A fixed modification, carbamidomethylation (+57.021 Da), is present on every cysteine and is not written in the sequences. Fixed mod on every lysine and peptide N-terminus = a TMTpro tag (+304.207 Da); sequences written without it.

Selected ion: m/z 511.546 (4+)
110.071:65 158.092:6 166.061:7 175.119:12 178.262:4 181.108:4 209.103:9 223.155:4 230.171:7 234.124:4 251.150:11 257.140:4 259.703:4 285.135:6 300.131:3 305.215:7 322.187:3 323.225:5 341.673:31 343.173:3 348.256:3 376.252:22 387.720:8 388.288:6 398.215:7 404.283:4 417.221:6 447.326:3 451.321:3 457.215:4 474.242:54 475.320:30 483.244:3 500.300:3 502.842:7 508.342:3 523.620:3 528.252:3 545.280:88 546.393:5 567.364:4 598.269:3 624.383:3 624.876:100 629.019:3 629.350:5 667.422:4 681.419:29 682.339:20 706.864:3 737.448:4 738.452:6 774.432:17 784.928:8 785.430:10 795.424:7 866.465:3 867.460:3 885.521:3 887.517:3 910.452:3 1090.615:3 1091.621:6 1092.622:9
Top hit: AVPKEDIHAGGGGAR, confident
Molecular formula: C76[13C]14H149N23[15N]4O26
Matched intensity: 81%
Source protein: Heterogeneous nuclear ribonucleoprotein A0 (Hnrnpa0, Q9CX86)
Species: Mus musculus
Measured neutral mass: 2042.155 Da
Order not fixed by the main ion series: P3-K4, G11-A14
Peak assignments:
110.071 65 imm(H)
158.092 6 y1-NH3
166.061 7 unknown
175.119 12 y1
178.262 4 unknown
181.108 4 HA-CO internal
209.103 9 HA internal
223.155 4 IH-CO internal
230.171 7 unknown
234.124 4 unknown
251.150 11 IH internal
257.140 4 unknown
259.703 4 unknown
285.135 6 unknown
300.131 3 unknown
305.215 7 intact tag
322.187 3 IHA internal
323.225 5 unknown
341.673 31 y8 2+
343.173 3 y4-NH3
348.256 3 a1
376.252 22 b1
387.720 8 unknown
388.288 6 unknown
398.215 7 y9 2+
404.283 4 unknown
417.221 6 y5
447.326 3 a2
451.321 3 unknown
457.215 4 y6-NH3
474.242 54 y6
475.320 30 b2
483.244 3 unknown
500.300 3 b8 3+
502.842 7 b4 2+
508.342 3 unknown
523.620 3 y13 3+
528.252 3 y7-NH3
545.280 88 y7
546.393 5 unknown
567.364 4 b5 2+
598.269 3 unknown
624.383 3 unknown
624.876 100 b6 2+
629.019 3 unknown
629.350 5 unknown
667.422 4 unknown
681.419 29 b7 2+
682.339 20 y8
706.864 3 unknown
737.448 4 unknown
738.452 6 unknown
774.432 17 PKED internal
784.928 8 y13 2+
785.430 10 y13 2+ isotope
795.424 7 y9
866.465 3 unknown
867.460 3 unknown
885.521 3 unknown
887.517 3 PKEDI internal
910.452 3 y10
1090.615 3 unknown
1091.621 6 unknown
1092.622 9 unknown

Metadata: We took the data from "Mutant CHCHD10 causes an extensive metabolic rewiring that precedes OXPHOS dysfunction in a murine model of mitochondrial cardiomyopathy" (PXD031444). The analysed material came from Mus musculus. Conditions of this sample: material: heart. Digestion enzyme: trypsin. How were the spectra acquired? On Orbitrap Fusion Lumos, using HCD.